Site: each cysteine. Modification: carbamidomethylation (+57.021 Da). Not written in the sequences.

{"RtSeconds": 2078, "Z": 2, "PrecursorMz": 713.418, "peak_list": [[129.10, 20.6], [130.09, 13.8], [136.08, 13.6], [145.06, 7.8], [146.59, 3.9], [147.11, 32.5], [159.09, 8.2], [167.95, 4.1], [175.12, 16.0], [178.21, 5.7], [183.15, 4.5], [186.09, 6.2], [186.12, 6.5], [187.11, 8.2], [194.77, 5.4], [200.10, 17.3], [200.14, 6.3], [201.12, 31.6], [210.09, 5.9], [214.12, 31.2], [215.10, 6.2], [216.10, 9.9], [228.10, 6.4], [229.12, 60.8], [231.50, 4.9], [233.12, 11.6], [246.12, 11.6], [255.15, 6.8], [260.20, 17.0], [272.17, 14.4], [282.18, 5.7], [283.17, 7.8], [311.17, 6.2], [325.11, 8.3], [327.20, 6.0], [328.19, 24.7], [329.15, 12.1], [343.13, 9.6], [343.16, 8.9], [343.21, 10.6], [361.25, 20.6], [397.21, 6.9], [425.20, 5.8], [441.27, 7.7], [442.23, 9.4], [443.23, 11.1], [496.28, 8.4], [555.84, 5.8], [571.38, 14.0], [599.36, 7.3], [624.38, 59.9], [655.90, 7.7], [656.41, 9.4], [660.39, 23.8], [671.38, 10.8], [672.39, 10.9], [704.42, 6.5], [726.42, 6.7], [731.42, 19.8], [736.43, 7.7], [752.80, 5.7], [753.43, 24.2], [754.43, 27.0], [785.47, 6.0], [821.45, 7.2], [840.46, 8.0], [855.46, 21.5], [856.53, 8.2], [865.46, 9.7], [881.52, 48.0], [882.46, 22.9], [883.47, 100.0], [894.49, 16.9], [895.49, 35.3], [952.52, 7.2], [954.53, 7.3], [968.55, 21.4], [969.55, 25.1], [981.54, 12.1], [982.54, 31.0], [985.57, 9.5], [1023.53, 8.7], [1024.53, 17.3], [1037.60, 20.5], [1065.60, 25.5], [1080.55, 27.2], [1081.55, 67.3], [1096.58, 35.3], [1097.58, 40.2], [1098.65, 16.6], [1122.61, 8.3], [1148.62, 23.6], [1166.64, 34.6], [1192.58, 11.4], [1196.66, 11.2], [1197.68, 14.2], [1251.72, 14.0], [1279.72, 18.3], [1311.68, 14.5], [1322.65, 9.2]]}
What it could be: {"N[+0.9840]LVLEREPITLK": "99%"}
Mods: deamidation on N1; Chemical formula: C64H112N16O20; Explained intensity: 31%; Species: Flavobacterium johnsoniae; Measured neutral mass: 1424.821 Da; Residues whose order the peaks leave open: none
Peak assignments:
229.12 b2
1166.64 b10
147.11 y1
201.12 a2
1065.60 b9
969.55 y8-NH3 M+1
328.19 b3
1148.62 b10-H2O
855.46 b7
968.55 y8-NH3
361.25 y3
129.10 y1-H2O
1037.60 a9
1279.72 b11
260.20 y2
1098.65 y9
571.38 y5
130.09 y1-NH3
985.57 y8
856.53 y7
441.27 b4
655.90 y11^2
599.36 y10^2
952.52 b8
726.42 b6
704.42 precursor-H2O^2

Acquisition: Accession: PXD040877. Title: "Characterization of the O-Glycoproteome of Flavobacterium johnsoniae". The sample material stems from Flavobacterium johnsoniae UW101. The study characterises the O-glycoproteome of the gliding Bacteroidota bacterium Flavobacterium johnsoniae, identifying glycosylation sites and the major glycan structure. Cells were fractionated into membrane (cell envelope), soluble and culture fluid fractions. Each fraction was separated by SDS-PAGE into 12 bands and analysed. Sample conditions: strain: UW101; extract: SDS-PAGE gel bands, trypsin digest. For digestion, trypsin was used. Spectrometer: Orbitrap Fusion Lumos.